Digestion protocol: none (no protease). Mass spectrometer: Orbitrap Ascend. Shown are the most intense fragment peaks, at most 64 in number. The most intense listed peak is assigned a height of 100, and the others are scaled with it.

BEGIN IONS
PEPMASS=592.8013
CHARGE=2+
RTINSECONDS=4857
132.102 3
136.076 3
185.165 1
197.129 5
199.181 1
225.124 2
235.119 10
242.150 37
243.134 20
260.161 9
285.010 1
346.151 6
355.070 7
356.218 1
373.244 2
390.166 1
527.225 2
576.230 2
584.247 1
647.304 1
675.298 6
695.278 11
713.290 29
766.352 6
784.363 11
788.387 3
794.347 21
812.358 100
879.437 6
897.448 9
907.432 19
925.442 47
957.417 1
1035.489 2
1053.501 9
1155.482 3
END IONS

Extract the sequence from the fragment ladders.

The precursor sits at m/z 592.8013 with charge 2+, so the neutral mass is 1183.588 Da.

y-ion series, C-terminus onward, starting at 19.018 (water plus a proton):
y1 132.102: +113.084 = L/I
y2 260.161: +128.059 = Q
y3 373.244: +113.083 = L/I
From: last y ion; to: whole peptide (MH+); difference: 811.35 = an unread stretch

The b ladder begins at 1.007 (a proton) and is read from the N-terminus:
b2 235.119: +234.112 = a gap, perhaps A + Y, or F + S, or H + P
b4 527.225: +292.106 = a gap, perhaps E + Y
b5 584.247: +57.022 = G
b6 713.290: +129.043 = E
b7 812.358: +99.068 = V
b8 925.442: +113.084 = L/I
b9 1053.501: +128.059 = Q
Beyond the last b ion, up to the whole peptide (MH+, less water): 113.08 = L/I

Putting the steps together: [gap 234.112][gap 292.106]GEVLQL. This is not a full sequence. I and L are not distinguished.

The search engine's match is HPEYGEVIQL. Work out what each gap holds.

- HP: calculated 234.112, observed 234.112
- EY: calculated 292.106, observed 292.106
Whole peptide: calculated 1183.587 Da, measured 1183.588.

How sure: very strong, 99%
Assigned peaks: 132.102 y1; 136.076 imm Y; 235.119 b2; 242.150 y2-18; 243.134 y2-17; 260.161 y2; 346.151 b3-18; 356.218 y3-17; 373.244 y3; 390.166 PEY internal; 527.225 b4; 576.230 PEYGE internal; 584.247 b5; 675.298 PEYGEV internal; 695.278 b6-18; 713.290 b6; 784.363 a7; 794.347 b7-18; 812.358 b7; 897.448 a8; 907.432 b8-18; 925.442 b8; 1035.489 b9-18; 1053.501 b9